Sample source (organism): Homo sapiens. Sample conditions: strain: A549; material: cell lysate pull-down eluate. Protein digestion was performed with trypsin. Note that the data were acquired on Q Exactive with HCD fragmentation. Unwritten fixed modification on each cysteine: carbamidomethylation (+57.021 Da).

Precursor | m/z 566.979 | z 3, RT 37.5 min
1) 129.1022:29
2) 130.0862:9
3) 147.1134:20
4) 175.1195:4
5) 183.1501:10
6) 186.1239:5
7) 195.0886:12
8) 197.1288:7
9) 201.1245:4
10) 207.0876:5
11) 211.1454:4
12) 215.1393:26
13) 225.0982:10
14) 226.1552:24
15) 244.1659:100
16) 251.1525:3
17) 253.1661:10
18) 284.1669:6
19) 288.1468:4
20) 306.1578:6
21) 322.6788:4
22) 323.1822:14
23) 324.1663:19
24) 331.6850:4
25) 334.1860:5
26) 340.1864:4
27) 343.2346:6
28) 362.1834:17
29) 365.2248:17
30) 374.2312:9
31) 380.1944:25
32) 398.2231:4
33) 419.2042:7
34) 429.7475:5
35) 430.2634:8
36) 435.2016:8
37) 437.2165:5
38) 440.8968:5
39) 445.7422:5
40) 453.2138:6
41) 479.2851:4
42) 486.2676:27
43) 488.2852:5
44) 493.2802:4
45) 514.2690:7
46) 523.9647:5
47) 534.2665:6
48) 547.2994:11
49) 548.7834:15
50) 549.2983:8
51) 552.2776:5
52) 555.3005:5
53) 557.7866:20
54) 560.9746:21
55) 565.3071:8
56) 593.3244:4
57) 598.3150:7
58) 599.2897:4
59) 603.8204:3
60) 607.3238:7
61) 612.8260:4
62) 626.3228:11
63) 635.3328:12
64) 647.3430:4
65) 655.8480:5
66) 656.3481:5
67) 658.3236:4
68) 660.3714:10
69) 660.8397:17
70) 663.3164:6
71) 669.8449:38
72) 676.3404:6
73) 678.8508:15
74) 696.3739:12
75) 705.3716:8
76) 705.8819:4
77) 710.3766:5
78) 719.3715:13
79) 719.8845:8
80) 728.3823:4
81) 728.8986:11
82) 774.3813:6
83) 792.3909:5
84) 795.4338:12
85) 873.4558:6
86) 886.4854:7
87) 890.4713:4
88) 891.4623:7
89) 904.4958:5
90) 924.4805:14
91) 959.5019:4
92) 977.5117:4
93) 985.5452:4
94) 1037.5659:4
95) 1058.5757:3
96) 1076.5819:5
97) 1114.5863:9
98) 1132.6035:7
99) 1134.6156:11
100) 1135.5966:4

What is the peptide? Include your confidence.
ELHGKPIEVEHSVPK - 0.99

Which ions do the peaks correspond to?
129.1022	y1-H2O
130.0862	y1-NH3
147.1134	y1
183.1501	int PI-CO
186.1239	int GK
195.0886	int HG
197.1288	int VP
207.0876	int HS-H2O
211.1454	int PI
215.1393	a2
225.0982	int HS
226.1552	y2-H2O
244.1659	y2
251.1525	int LH
284.1669	y5^2+
306.1578	int HSV-H2O
322.6788	b6-H2O^2+
323.1822	int HGK
324.1663	int HSV
331.6850	b6^2+
340.1864	int PIE
343.2346	y3
362.1834	b3-H2O
380.1944	b3
398.2231	y7^2+
419.2042	b4-H2O
430.2634	y4
437.2165	b4
453.2138	int VEHS
486.2676	y13^3+
493.2802	b9-H2O^2+
523.9647	y14^3+
547.2994	b5-H2O
560.9746	p-H2O^3+
565.3071	b5
626.3228	b11-H2O^2+
635.3328	b11^2+
660.3714	y12^2+
669.8449	b12-H2O^2+
678.8508	b12^2+
696.3739	y6
728.3823	b13^2+
728.8986	y13^2+
795.4338	y7
886.4854	b8-H2O
904.4958	b8
924.4805	y8
985.5452	b9-H2O
1037.5659	y9
1114.5863	b10-H2O
1132.6035	b10
1134.6156	y10